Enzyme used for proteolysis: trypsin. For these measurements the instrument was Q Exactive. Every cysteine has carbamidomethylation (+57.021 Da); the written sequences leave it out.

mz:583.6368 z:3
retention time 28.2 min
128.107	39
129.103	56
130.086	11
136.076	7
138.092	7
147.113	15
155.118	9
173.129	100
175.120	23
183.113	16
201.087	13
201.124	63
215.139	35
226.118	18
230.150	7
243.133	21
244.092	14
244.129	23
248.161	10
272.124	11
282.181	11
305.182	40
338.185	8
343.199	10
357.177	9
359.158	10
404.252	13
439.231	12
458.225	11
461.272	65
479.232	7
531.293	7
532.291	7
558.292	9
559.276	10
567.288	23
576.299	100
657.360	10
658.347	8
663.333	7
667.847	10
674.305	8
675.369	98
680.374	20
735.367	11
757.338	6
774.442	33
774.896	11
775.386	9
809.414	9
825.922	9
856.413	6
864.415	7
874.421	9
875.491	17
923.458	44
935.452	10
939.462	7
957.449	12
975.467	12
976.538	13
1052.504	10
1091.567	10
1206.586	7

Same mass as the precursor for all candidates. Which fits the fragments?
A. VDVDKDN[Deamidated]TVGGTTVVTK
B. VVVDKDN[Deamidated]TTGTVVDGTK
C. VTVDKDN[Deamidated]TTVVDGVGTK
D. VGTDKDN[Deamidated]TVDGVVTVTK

C

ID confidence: 98%
Peak annotations: 147.113 -> y1, 248.161 -> y2, 305.182 -> y3, 404.252 -> y4, 461.272 -> y5, 576.299 -> y6, 675.369 -> y7, 338.185 -> y7²⁺, 774.442 -> y8, 875.491 -> y9, 976.538 -> y10, 1091.567 -> y11, 1206.586 -> y12, 667.847 -> y13²⁺, 774.896 -> y15²⁺, 201.124 -> b2, 658.347 -> b6, 874.421 -> b8, 975.467 -> b9, 129.103 -> y1-H2O, 130.086 -> y1-NH3, 230.150 -> y2-H2O, 558.292 -> y6-H2O, 559.276 -> y6-NH3, 657.360 -> y7-H2O, 183.113 -> b2-H2O, 282.181 -> b3-H2O, 856.413 -> b8-H2O, 957.449 -> b9-H2O, 479.232 -> b9-H2O²⁺, 173.129 -> a2, 244.129 -> int. DK, 272.124 -> int. VDG, 343.199 -> int. VDK, 359.158 -> int. DKD, 458.225 -> int. VDKD